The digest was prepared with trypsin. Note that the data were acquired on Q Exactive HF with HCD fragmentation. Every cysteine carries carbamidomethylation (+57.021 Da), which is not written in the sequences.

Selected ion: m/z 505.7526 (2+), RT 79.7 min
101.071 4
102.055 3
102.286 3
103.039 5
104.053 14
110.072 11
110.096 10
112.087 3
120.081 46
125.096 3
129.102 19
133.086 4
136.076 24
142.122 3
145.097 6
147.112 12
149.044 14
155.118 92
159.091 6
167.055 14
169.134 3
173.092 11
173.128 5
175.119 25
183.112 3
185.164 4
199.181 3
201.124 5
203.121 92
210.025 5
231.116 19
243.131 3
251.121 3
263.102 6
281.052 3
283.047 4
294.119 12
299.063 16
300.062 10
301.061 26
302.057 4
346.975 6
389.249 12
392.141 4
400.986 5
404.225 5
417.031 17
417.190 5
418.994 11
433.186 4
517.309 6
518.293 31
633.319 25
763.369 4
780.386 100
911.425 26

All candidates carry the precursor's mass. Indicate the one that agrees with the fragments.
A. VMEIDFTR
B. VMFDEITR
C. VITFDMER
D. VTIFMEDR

Answer B: VMFDEITR. Tally of matched b and y ions: 4 for A, 7 for B, 2 for C and 3 for D.

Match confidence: 99%
Ion assignments:
102.06: E immonium
104.05: M immonium
112.09: R-NH3 immonium
120.08: F immonium
175.12: y1
203.12: a2
231.12: b2
243.13: internal EI
263.10: internal FD
389.25: y3
392.14: internal FDE
518.29: y4
633.32: y5
780.39: y6
911.43: y7